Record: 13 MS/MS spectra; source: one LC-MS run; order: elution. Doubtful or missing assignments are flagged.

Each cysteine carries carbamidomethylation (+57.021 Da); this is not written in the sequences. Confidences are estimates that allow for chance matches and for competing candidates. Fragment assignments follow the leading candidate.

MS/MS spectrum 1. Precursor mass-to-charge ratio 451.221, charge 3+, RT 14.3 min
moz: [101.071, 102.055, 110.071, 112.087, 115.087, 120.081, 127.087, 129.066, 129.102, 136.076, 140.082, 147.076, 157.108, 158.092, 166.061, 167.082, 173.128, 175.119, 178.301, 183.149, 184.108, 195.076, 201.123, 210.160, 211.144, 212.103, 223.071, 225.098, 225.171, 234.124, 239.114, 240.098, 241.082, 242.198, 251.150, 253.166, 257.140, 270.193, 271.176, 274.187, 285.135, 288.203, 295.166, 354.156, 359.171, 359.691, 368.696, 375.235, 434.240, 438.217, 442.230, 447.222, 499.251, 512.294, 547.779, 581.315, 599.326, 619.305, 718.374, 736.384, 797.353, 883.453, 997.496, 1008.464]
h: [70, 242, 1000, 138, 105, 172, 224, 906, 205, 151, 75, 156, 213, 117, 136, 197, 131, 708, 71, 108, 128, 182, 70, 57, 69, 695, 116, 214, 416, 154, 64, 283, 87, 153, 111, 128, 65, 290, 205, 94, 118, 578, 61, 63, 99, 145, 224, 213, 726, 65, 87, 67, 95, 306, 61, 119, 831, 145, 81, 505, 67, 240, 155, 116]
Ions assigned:
  175.12 y1
  274.19 y2
  375.24 y3
  512.29 y4
  599.33 y5
  736.38 y6
  368.70 y6++
  883.45 y7
  442.23 y7++
  997.50 y8
  499.25 y8++
  547.78 y9++
  157.11 y1-H2O
  158.09 y1-NH3
  581.32 y5-H2O
  718.37 y6-H2O
  359.69 y6-H2O++
  240.10 b2-H2O
  241.08 b2-NH3
  102.06 a1
  173.13 TV-CO internal
  184.11 PN-CO internal
  201.12 TV internal
  212.10 PN internal
  225.10 HS internal
  239.11 HT internal
  257.14 FH-CO internal
  285.14 FH internal
  359.17 PNF internal
  101.07 imm Q
  110.07 imm H
  112.09 imm R-NH3
  120.08 imm F
Best match: EQPNFHSHTVR
Certainty: high, 99%
Matched intensity: 56%
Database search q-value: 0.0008

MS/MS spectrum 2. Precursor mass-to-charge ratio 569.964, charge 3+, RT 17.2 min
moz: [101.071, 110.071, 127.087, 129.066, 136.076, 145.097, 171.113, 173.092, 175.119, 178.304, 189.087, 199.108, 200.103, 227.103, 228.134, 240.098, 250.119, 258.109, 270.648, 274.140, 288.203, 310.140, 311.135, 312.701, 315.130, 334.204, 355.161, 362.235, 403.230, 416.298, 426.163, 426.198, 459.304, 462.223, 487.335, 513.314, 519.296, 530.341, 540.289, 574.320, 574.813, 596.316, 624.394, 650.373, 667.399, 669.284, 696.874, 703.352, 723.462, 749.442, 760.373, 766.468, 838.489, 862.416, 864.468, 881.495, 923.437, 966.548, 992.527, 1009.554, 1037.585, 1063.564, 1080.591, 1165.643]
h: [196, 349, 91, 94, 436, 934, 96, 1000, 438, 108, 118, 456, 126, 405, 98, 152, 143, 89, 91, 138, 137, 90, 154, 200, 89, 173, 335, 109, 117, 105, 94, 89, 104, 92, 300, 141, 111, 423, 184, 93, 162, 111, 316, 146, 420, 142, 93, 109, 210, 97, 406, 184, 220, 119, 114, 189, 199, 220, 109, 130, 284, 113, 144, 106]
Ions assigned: no ion series assigned
Best match: no confident match

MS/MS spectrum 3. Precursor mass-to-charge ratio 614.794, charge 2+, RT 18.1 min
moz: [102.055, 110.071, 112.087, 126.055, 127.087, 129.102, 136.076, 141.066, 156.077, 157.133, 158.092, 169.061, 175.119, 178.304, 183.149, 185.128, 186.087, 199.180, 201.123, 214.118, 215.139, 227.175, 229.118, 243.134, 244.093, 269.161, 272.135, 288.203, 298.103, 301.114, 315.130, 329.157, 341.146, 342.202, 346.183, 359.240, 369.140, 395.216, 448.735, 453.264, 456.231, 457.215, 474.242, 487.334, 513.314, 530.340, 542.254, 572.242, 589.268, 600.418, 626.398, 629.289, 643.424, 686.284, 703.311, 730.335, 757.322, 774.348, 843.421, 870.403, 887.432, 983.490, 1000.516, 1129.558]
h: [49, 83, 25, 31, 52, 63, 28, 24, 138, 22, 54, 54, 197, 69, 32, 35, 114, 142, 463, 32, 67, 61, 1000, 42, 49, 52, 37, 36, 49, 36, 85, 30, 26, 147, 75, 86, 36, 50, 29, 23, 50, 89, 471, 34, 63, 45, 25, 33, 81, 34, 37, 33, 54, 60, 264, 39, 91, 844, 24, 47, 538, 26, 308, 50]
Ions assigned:
  156.08 y1
  269.16 y2
  542.25 y5
  629.29 y6
  730.34 y7
  843.42 y8
  186.09 b2
  315.13 b3
  169.06 b2-NH3
  298.10 b3-NH3
  369.14 b4-NH3
  158.09 a2
  102.06 imm E
  110.07 imm H
Best match: ANEALTSGSELH
Certainty: fairly high, 90%
Matched intensity: 12%
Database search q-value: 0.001
Protein match: Hemocyanin subunit 2 (A0A0U1ZZD3)
Position in protein: 460-471

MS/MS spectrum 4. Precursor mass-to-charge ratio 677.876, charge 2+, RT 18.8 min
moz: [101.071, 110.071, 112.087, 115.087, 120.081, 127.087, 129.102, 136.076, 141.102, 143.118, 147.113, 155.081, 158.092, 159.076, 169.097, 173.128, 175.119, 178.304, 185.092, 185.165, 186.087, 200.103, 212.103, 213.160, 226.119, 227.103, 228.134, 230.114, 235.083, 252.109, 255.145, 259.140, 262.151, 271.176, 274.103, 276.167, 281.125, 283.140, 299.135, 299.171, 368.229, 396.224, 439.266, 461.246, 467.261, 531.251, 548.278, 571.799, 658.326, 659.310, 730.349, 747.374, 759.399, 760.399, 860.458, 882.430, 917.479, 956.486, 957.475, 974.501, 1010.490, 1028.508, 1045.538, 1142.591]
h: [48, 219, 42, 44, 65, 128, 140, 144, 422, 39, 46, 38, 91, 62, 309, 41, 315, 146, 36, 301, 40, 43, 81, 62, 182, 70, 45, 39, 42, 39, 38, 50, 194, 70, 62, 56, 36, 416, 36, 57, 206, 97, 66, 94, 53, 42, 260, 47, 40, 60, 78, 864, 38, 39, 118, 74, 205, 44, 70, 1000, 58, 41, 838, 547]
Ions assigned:
  175.12 y1
  276.17 y2
  461.25 y4
  548.28 y5
  747.37 y7
  860.46 y8
  917.48 y9
  974.50 y10
  1045.54 y11
  1142.59 y12
  571.80 y12++
  213.16 b2
  158.09 y1-NH3
  259.14 y2-NH3
  531.25 y5-NH3
  658.33 y6-H2O
  659.31 y6-NH3
  730.35 y7-NH3
  956.49 y10-H2O
  957.48 y10-NH3
  1028.51 y11-NH3
  185.17 a2
  141.10 PA-CO internal
  169.10 PA internal
  186.09 GQ internal
  200.10 AQ internal
  212.10 QT-H2O internal
  226.12 PAG internal
  228.13 GGI internal
  230.11 QT internal
  283.14 PAGG internal
  299.17 AGGI internal
  396.22 PAGGI internal
  467.26 PAGGIA internal
  101.07 imm Q
  112.09 imm R-NH3
Best match: VIPAGGIAQSGQTR
Certainty: high, 99%
Matched intensity: 76%
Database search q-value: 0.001
Protein match: Uncharacterized protein (O3P69_006805, A0AAW0U1C5)
Position in protein: 200-213

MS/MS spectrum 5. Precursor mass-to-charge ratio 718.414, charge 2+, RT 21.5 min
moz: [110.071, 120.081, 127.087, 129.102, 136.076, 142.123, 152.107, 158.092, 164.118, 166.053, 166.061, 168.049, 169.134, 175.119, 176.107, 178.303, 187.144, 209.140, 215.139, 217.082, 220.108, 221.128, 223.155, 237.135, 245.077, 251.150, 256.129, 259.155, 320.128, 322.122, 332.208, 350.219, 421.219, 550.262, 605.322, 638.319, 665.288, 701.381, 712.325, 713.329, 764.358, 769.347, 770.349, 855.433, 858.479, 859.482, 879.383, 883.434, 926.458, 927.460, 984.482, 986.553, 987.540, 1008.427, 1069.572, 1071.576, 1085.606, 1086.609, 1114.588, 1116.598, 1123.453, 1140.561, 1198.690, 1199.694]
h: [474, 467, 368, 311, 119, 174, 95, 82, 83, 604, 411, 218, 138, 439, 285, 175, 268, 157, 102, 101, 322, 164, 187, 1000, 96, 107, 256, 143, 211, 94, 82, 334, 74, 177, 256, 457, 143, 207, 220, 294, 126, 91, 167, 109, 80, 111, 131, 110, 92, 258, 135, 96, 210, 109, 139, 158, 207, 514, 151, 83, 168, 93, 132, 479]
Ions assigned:
  175.12 y1
  858.48 y8
  1085.61 y10
  1198.69 y11
  237.14 b2
  350.22 b3
  158.09 y1-NH3
  332.21 b3-H2O
  209.14 a2
  110.07 imm H
  859.48 y8 M+1
  1086.61 y10 M+1
  1199.69 y11 M+1
Best match: VHIVQNQSLGLAR selected as M+1
Certainty: fairly high, 85%
Matched intensity: 30%
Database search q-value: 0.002
Protein match: Uncharacterized protein (D2DSX2)
Position in protein: 1-13

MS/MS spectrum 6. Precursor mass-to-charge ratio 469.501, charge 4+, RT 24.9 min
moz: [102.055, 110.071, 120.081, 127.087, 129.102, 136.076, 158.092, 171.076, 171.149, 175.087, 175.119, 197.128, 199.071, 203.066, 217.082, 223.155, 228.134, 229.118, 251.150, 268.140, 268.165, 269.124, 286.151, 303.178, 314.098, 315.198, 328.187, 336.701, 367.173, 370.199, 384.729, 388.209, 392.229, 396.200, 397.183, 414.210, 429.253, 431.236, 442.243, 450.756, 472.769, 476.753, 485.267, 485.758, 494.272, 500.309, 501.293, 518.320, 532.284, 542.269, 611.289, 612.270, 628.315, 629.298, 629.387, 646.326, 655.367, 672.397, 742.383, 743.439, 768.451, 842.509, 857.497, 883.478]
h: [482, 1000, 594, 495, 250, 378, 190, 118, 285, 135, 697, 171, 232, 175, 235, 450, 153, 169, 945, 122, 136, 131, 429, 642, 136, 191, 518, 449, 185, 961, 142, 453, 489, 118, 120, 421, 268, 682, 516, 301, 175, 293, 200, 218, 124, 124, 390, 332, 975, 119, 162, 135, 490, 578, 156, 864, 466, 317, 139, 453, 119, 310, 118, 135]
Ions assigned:
  175.12 y1
  303.18 y2
  431.24 y3
  532.28 y4
  646.33 y5
  251.15 b2
  388.21 b3
  501.29 b4
  672.40 b5
  336.70 b5++
  450.76 b7++
  494.27 b8++
  158.09 y1-NH3
  286.15 y2-NH3
  414.21 y3-NH3
  628.32 y5-H2O
  629.30 y5-NH3
  742.38 y6-NH3
  370.20 b3-H2O
  655.37 b5-NH3
  328.19 b5-NH3++
  768.45 b6-NH3
  384.73 b6-NH3++
  883.48 b7-NH3
  442.24 b7-NH3++
  485.27 b8-H2O++
  485.76 b8-NH3++
  223.16 a2
  199.07 SE-H2O internal
  203.07 DS internal
  217.08 SE internal
  228.13 LN internal
  229.12 LD internal
  102.06 imm E
  110.07 imm H
Best match: HLHLK[Carbamyl]LDSELNTQQR
Certainty: medium, 75%

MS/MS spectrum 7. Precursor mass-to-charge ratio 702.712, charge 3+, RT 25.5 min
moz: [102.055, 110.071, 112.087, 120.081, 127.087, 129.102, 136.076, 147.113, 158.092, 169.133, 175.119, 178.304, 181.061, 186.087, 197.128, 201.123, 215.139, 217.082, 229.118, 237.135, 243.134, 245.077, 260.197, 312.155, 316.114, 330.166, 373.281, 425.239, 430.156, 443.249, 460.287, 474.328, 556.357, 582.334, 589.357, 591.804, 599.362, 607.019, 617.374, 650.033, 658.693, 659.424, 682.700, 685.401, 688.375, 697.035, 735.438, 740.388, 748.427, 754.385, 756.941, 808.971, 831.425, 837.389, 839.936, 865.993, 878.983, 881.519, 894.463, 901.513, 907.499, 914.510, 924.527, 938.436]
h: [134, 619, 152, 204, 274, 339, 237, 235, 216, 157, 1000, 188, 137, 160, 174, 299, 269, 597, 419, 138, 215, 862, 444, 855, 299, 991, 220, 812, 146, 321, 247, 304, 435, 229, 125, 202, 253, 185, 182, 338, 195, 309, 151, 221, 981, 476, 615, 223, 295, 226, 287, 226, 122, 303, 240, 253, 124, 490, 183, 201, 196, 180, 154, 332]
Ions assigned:
  175.12 y1
  599.36 y5
  924.53 y8
  245.08 b2
  316.11 b3
  430.16 b4
  591.80 b10++
  754.39 b13++
  831.43 b15++
  158.09 y1-NH3
  582.33 y5-NH3
  907.50 y8-NH3
  756.94 y13-NH3++
  217.08 a2
  697.04 p-NH3+++
  102.06 imm E
  112.09 imm R-NH3
  120.08 imm F
Best match: DEANFPRPVRPVEPGK[Carbamyl]VR
Certainty: very low, 35%

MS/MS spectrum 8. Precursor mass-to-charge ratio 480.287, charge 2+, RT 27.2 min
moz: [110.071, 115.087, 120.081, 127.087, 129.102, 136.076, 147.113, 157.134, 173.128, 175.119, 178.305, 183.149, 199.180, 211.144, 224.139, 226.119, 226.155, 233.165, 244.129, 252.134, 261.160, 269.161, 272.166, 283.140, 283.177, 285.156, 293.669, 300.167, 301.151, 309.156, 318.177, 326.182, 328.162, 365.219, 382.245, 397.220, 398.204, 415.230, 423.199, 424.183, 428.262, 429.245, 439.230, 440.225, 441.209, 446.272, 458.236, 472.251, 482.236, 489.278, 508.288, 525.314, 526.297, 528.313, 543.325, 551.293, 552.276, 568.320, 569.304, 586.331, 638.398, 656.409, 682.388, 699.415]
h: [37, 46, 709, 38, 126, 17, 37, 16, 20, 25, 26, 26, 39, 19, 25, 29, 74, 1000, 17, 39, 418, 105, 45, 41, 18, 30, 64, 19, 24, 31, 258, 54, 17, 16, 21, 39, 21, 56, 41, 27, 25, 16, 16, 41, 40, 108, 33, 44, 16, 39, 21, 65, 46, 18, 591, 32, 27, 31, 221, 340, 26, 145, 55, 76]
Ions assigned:
  147.11 y1
  318.18 y3
  446.27 y4
  543.33 y5
  272.17 y5++
  656.41 y6
  699.42 b6
  129.10 y1-H2O
  244.13 y2-NH3
  300.17 y3-H2O
  301.15 y3-NH3
  428.26 y4-H2O
  429.25 y4-NH3
  526.30 y5-NH3
  682.39 b6-NH3
  183.15 IP-CO internal
  211.14 IP internal
  226.16 PK internal
  283.18 PKG internal
  397.22 PKGN internal
  120.08 imm F
Best match: [Carbamyl]-FLIPKGNK
Certainty: fairly high, 85%
Matched intensity: 43%
Protein match: Tyrosinase copper-binding domain-containing protein (O3P69_015327, A0AAW0T6A2)
Position in protein: 591-598

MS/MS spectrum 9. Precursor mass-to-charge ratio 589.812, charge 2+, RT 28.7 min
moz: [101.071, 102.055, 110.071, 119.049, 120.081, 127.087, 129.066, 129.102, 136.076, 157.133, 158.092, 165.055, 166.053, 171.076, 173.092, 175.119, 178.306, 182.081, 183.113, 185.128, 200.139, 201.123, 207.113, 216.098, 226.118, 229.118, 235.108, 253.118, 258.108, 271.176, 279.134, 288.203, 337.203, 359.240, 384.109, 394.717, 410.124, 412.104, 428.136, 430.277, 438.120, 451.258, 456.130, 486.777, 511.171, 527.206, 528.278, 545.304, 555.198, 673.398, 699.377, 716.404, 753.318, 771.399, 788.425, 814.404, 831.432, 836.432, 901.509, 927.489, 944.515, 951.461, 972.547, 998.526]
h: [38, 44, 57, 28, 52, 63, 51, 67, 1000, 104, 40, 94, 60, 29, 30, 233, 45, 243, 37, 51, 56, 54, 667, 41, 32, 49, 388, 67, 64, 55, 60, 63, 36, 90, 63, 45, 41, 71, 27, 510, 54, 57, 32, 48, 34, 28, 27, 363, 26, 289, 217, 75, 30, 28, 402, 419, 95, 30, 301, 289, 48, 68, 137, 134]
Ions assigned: no ion series assigned
Best match: no peptide assigned

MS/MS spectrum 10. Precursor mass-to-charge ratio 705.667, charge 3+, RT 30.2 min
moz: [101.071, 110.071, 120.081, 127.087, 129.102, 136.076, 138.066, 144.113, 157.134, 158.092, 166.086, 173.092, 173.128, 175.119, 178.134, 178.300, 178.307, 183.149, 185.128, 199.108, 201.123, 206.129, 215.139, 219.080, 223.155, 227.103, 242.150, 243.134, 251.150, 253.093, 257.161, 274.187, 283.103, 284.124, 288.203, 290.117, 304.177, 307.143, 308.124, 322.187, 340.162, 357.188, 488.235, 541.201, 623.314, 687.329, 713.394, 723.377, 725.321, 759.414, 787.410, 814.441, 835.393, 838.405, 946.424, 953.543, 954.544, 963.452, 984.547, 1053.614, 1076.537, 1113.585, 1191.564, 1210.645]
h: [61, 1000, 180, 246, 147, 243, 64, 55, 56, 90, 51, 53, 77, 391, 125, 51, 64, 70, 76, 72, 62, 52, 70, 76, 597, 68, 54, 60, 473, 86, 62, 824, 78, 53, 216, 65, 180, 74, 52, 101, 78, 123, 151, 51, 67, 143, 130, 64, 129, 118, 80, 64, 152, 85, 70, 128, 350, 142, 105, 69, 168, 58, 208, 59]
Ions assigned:
  175.12 y1
  274.19 y2
  623.31 y5
  251.15 b2
  322.19 b3
  723.38 b8
  488.24 b10++
  158.09 y1-NH3
  257.16 y2-NH3
  835.39 y7-CH4SO
  963.45 y8-CH4SO
  1076.54 y9-CH4SO
  1191.56 y10-CH4SO
  304.18 b3-H2O
  223.16 a2
  157.13 LA-CO internal
  185.13 LA internal
  242.15 LQ internal
  253.09 HD internal
  101.07 imm Q
  110.07 imm H
  120.08 imm F
Best match: HLALGSGSHDLQEM[Oxidation]FSDVR
Certainty: fairly high, 85%
Matched intensity: 56%
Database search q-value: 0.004
Protein match: Nucleoside phosphorylase domain-containing protein (O3P69_014619, A0AAW0U0D3)
Position in protein: 58-76

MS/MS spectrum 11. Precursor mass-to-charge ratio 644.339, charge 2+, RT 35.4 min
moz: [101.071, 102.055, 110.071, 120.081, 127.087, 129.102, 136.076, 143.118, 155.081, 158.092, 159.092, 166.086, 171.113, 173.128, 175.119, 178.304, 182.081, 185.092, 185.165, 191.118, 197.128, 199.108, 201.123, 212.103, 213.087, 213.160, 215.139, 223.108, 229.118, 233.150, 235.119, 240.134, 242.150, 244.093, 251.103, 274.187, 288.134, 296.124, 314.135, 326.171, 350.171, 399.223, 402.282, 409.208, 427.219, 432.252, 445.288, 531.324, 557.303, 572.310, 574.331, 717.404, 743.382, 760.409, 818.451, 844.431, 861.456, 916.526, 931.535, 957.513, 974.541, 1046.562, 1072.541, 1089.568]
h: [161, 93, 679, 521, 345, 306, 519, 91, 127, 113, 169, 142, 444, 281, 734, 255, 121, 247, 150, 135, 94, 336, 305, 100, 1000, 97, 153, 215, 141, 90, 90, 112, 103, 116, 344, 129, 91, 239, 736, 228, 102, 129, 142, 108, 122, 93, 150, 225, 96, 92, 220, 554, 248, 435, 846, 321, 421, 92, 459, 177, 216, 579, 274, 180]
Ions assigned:
  175.12 y1
  274.19 y2
  445.29 y3
  574.33 y4
  760.41 y5
  861.46 y6
  974.54 y7
  1089.57 y8
  199.11 b2
  314.14 b3
  427.22 b4
  158.09 y1-NH3
  557.30 y4-NH3
  743.38 y5-NH3
  844.43 y6-NH3
  957.51 y7-NH3
  1072.54 y8-NH3
  296.12 b3-H2O
  409.21 b4-H2O
  171.11 a2
  399.22 a4
  326.17 PDL internal
  102.06 imm E
  159.09 imm W
Best match: TPDLTWEK[Carbamyl]VR
Certainty: fairly high, 85%
Matched intensity: 38%
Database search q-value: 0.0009
Protein match: Adenosylhomocysteinase (O3P69_002437, A0AAW0UKG0)
Position in protein: 543-552

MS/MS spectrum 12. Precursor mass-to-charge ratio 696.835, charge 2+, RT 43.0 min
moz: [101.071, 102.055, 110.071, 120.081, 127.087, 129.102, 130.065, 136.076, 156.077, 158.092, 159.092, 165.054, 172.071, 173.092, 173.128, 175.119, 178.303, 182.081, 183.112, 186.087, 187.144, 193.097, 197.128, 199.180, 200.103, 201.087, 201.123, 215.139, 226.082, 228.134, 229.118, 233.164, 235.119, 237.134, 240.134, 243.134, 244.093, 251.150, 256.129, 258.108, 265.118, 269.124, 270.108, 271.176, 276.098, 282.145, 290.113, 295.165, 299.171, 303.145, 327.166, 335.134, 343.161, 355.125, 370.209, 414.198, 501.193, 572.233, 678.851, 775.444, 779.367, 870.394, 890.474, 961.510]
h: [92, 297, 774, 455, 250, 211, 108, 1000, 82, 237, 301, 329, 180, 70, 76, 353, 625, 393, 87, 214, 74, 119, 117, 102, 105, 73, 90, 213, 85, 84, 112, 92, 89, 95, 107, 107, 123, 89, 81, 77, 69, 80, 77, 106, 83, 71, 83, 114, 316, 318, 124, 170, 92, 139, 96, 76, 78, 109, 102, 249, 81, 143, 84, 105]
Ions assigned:
  182.08 y1
  295.17 y2
  186.09 b2
  299.17 b3
  370.21 b4
  870.39 b8
  282.15 b3-NH3
  158.09 a2
  271.18 a3
  343.16 NEV internal
  501.19 QENE internal
  101.07 imm Q
  102.06 imm E
  136.08 imm Y
Best match: NALAQENEVELY
Certainty: high, 99%
Matched intensity: 29%
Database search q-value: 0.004
Protein match: Ras-related protein Rab-7a (O3P69_004195, A0AAW0UFJ4)
Position in protein: 172-183

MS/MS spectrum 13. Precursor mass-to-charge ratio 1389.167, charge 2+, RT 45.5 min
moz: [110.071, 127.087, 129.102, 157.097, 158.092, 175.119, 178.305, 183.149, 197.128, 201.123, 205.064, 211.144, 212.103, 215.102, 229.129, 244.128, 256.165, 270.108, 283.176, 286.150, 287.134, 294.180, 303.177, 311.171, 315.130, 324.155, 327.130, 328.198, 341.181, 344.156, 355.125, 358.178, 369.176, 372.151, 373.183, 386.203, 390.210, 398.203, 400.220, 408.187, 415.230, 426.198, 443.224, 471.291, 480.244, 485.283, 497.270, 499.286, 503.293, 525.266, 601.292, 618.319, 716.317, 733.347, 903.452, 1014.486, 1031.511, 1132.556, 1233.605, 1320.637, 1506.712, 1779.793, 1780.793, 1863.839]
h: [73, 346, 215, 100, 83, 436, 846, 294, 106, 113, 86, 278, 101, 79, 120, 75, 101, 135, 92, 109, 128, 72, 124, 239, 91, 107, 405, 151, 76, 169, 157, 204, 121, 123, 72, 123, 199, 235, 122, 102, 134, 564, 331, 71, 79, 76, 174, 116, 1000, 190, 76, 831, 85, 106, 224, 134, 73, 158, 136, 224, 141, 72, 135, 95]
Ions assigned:
  175.12 y1
  303.18 y2
  390.21 y3
  503.29 y4
  618.32 y5
  733.35 y6
  903.45 y8
  1031.51 y9
  1132.56 y10
  1233.61 y11
  1320.64 y12
  1506.71 y14
  1779.79 y17
  215.10 b2
  386.20 b3
  443.22 b4
  158.09 y1-NH3
  286.15 y2-NH3
  373.18 y3-NH3
  485.28 y4-H2O
  601.29 y5-NH3
  716.32 y6-NH3
  1014.49 y9-NH3
  369.18 b3-NH3
  426.20 b4-NH3
  525.27 b5-NH3
  415.23 a4
  129.10 GV-CO internal
  157.10 GV internal
  183.15 PL-CO internal
  197.13 VP internal
  201.12 LS internal
  205.06 M[Oxidation]G internal
  211.14 PL internal
  229.13 K[Carbamyl]G internal
  256.17 GVV internal
  287.13 DK[Carbamyl] internal
  328.20 K[Carbamyl]GV internal
  344.16 DK[Carbamyl]G internal
  358.18 PLM[Oxidation] internal
  400.22 TQGL internal
  1780.79 y17 M+1
Best match: VDK[Carbamyl]GVVPLM[Oxidation]GSEGESTTQGLDDLSQR
Certainty: fairly high, 85%
Matched intensity: 68%
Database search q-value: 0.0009

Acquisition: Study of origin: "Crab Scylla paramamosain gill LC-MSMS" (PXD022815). Sample: Scylla paramamosain. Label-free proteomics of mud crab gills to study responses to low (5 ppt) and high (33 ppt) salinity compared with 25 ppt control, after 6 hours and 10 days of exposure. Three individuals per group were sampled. Proteolysis: trypsin. Instrument: Orbitrap Fusion Lumos; fragmentation: HCD.